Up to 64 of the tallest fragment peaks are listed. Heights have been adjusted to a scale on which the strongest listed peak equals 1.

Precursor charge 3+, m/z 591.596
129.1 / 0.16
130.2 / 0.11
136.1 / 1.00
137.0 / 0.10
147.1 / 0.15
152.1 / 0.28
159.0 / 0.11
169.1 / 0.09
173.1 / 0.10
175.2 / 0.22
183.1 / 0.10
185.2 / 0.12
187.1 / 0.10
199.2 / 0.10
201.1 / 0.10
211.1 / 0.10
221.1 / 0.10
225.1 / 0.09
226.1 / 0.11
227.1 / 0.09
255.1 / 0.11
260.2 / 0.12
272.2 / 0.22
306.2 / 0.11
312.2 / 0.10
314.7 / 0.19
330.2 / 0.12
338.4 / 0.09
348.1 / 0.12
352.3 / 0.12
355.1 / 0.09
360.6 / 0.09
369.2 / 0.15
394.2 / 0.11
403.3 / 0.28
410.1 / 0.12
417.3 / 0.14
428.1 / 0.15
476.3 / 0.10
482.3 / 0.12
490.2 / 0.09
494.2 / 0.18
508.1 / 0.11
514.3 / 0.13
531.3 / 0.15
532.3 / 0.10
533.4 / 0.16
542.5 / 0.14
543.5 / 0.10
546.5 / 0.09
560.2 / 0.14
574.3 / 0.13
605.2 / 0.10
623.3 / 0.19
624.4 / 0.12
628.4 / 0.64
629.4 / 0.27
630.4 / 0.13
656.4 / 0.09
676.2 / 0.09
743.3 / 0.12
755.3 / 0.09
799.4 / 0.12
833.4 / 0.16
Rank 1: GSEEHT(+79.97)PLVDPQMPR
Match confidence: moderate, 70%
Other possibilities: GS(+79.97)EEHTPLVDPQMPR (very weak, 25%)
Protein match: Tubby-related protein 3 (Tulp3, O88413)
Location: 64-78
Measured neutral mass: 1771.766 Da
Annotation, assuming the first:
129.1 / 0.16 = unassigned
130.2 / 0.11 = unassigned
136.1 / 1.00 = unassigned
137.0 / 0.10 = unassigned
147.1 / 0.15 = unassigned
152.1 / 0.28 = unassigned
159.0 / 0.11 = unassigned
169.1 / 0.09 = unassigned
173.1 / 0.10 = unassigned
175.2 / 0.22 = y_1
183.1 / 0.10 = unassigned
185.2 / 0.12 = unassigned
187.1 / 0.10 = unassigned
199.2 / 0.10 = unassigned
201.1 / 0.10 = unassigned
211.1 / 0.10 = unassigned
221.1 / 0.10 = unassigned
225.1 / 0.09 = unassigned
226.1 / 0.11 = unassigned
227.1 / 0.09 = unassigned
255.1 / 0.11 = unassigned
260.2 / 0.12 = unassigned
272.2 / 0.22 = y_2
306.2 / 0.11 = unassigned
312.2 / 0.10 = b_6-H3PO4++
314.7 / 0.19 = unassigned
330.2 / 0.12 = unassigned
338.4 / 0.09 = unassigned
348.1 / 0.12 = unassigned
352.3 / 0.12 = unassigned
355.1 / 0.09 = unassigned
360.6 / 0.09 = unassigned
369.2 / 0.15 = unassigned
394.2 / 0.11 = unassigned
403.3 / 0.28 = y_3 or b_4
410.1 / 0.12 = unassigned
417.3 / 0.14 = b_8-H3PO4++
428.1 / 0.15 = unassigned
476.3 / 0.10 = unassigned
482.3 / 0.12 = unassigned
490.2 / 0.09 = unassigned
494.2 / 0.18 = unassigned
508.1 / 0.11 = unassigned
514.3 / 0.13 = unassigned
531.3 / 0.15 = y_4
532.3 / 0.10 = unassigned
533.4 / 0.16 = unassigned
542.5 / 0.14 = unassigned
543.5 / 0.10 = unassigned
546.5 / 0.09 = unassigned
560.2 / 0.14 = unassigned
574.3 / 0.13 = unassigned
605.2 / 0.10 = unassigned
623.3 / 0.19 = b_6-H3PO4
624.4 / 0.12 = unassigned
628.4 / 0.64 = y_5
629.4 / 0.27 = y_5 M+1
630.4 / 0.13 = unassigned
656.4 / 0.09 = unassigned
676.2 / 0.09 = unassigned
743.3 / 0.12 = y_6
755.3 / 0.09 = unassigned
799.4 / 0.12 = unassigned
833.4 / 0.16 = b_8-H3PO4

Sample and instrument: Sample from Mus musculus. Acquisition was done on Orbitrap Fusion Lumos. Low-resolution MS/MS; allow 0.5 m/z on fragment masses.